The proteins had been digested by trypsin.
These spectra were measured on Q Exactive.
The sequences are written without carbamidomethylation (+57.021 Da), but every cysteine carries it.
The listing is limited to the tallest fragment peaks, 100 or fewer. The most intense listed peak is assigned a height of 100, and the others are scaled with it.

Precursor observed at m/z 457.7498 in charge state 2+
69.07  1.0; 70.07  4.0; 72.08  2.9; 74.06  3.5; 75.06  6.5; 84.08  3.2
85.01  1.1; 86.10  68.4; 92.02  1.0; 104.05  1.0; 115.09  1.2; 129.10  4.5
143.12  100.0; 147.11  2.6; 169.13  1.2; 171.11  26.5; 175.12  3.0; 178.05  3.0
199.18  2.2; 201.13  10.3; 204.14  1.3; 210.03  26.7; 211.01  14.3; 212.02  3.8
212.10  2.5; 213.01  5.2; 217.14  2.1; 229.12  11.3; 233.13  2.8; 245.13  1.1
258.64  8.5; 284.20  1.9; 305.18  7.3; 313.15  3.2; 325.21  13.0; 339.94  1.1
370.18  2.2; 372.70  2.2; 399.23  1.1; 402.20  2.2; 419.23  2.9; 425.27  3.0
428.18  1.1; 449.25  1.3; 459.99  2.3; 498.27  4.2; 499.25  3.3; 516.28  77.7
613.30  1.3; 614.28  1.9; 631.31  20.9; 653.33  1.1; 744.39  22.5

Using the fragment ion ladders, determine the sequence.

The precursor has m/z 457.7498 and charge 2+, which gives a neutral mass of 913.485 Da.

The y-ion series, read from the C-terminus, with a start of 19.018 (water plus a proton):
y1 147.11: +128.09 = K
y2 204.14: +57.03 = G
y3 305.18: +101.04 = T
y4 419.23: +114.05 = N
y5 516.28: +97.05 = P
y6 631.31: +115.03 = D
y7 744.39: +113.08 = L/I
Delta mass, final y ion to intact peptide (MH+): 170.10 = tentatively A + V, or G + L/I, order unknown

b ladder from the N-terminus, baseline proton = 1.007:
b2 171.11: +170.10 = tentatively A + V, or G + L/I, order unknown
b3 284.20: +113.09 = L/I
b4 399.23: +115.03 = D

Sequence with mass gaps: <170.10>LDPNTGK. Leu and Ile weigh the same, so both are written L.

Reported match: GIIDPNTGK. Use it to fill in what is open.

Gap 170.10 -> GI (170.106)
The peptide's calculated mass is 913.487 Da.

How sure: very high
Ion assignments: P immonium 70.07; T immonium 74.06; K-NH3 immonium 84.08; L/I immonium 86.10; y1-H2O 129.10; a2 143.12; y1 147.11; b2 171.11; int ID-CO 201.13; y2 204.14; int PN 212.10; int ID 229.12; y5^2+ 258.64; b3 284.20; y3 305.18; int PNT 313.15; int PNTG 370.18; y7^2+ 372.70; b4 399.23; y4-NH3 402.20; y4 419.23; int DPNT 428.18; y5-H2O 498.27; y5-NH3 499.25; y5 516.28; y6-H2O 613.30; y6-NH3 614.28; y6 631.31; y7 744.39